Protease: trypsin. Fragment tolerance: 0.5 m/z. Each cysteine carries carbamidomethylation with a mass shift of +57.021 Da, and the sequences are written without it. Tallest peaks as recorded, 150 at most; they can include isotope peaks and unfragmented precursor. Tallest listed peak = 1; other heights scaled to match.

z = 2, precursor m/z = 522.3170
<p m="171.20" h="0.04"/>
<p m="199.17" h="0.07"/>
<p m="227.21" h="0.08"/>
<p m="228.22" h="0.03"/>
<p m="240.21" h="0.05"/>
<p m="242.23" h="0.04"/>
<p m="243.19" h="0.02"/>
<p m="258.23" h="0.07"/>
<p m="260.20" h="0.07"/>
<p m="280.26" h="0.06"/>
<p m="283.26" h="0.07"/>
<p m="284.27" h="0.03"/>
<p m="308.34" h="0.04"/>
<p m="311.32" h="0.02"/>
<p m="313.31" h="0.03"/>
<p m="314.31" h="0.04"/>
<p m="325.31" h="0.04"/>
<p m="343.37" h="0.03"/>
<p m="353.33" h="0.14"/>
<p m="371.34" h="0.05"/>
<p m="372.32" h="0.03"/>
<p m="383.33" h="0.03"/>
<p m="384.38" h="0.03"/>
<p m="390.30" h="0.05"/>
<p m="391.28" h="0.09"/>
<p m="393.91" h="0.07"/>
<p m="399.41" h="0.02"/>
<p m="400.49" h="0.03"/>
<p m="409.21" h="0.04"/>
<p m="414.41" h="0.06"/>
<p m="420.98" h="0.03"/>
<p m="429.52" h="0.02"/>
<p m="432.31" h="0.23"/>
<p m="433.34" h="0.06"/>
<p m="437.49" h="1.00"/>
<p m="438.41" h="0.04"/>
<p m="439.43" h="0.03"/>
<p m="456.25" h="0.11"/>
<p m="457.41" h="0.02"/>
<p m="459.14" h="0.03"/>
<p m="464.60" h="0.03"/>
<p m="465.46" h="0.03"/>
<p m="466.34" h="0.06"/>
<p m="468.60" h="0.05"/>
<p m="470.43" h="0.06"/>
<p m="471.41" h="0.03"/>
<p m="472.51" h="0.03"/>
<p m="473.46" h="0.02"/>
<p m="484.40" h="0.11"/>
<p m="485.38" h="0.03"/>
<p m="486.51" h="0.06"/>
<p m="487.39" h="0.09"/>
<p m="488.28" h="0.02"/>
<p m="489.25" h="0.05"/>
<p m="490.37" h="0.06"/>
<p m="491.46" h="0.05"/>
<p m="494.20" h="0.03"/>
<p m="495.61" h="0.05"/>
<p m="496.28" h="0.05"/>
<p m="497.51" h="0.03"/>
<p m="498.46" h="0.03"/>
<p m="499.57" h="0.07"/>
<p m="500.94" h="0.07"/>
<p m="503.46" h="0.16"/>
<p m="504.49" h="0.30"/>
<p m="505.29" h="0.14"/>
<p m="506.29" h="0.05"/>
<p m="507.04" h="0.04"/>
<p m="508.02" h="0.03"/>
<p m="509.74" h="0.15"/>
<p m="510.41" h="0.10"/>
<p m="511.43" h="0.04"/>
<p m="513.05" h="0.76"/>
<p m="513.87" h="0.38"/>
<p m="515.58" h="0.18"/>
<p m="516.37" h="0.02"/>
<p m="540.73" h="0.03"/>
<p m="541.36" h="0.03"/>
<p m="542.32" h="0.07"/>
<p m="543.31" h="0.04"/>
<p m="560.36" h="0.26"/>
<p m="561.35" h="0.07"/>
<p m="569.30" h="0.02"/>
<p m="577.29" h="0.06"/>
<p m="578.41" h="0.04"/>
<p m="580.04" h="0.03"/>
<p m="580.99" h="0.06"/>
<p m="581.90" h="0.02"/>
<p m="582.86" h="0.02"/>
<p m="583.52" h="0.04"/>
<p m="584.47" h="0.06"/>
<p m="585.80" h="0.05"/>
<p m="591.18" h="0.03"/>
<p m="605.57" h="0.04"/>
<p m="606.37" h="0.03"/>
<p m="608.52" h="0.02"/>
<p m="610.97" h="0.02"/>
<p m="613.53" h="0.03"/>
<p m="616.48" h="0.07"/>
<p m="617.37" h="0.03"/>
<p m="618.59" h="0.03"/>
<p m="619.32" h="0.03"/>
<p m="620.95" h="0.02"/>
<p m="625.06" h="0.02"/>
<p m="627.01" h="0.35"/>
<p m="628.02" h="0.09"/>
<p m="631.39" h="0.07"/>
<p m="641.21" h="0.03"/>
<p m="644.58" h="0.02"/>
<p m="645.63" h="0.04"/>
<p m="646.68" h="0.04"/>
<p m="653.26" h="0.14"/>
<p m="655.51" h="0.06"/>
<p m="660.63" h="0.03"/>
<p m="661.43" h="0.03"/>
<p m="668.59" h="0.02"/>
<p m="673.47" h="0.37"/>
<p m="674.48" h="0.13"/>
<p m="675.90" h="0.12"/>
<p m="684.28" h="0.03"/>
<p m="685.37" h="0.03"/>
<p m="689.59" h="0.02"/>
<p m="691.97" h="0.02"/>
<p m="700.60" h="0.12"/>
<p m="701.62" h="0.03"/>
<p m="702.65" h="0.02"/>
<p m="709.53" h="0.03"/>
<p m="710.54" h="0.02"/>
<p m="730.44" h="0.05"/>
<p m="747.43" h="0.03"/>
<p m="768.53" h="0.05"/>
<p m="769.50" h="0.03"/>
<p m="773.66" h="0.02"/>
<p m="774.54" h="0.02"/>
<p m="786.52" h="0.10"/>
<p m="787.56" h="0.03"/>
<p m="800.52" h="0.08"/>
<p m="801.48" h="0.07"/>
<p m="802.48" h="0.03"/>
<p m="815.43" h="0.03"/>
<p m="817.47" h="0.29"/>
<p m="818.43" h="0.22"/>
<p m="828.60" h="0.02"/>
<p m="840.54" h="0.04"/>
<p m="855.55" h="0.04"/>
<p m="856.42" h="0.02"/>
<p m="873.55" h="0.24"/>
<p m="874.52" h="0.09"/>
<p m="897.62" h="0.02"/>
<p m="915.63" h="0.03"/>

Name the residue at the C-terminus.
Lysine, K.

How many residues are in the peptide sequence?
Residue count: 10.

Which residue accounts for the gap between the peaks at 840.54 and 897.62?
Observed difference: 57.08. Matching residue: glycine (G). Residue mass: 57.02.

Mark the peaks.
432.31 is y4, 560.36 is y5 +K, 673.47 is y6 +L, 786.52 is y7 +L, 873.55 is y8 +S, 437.49 is y8²⁺, 171.20 is b2 +GI, 258.23 is b3 +S, 371.34 is b4 +L, 484.40 is b5 +L, 709.53 is b7 +KP, 840.54 is b8 +M, 897.62 is b9 +G, 855.55 is y8-H2O, 240.21 is b3-H2O, 353.33 is b4-H2O, 466.34 is b5-H2O, 513.05 is precursor-H2O²⁺, 433.34 is y4 isotope, 485.38 is b5 isotope, 561.35 is y5 isotope, 674.48 is y6 isotope, 787.56 is y7 isotope, 856.42 is y8-H2O isotope, 874.52 is y8 isotope

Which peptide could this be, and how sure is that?
GISLLKPMGK (prob. 99%)

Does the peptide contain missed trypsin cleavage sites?
There are none.

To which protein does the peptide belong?
Synaptic vesicle membrane protein VAT-1-like protein (CGI_10017469, K1Q9Q6), residues 251 to 260; it is shared, with other genes numbering 3.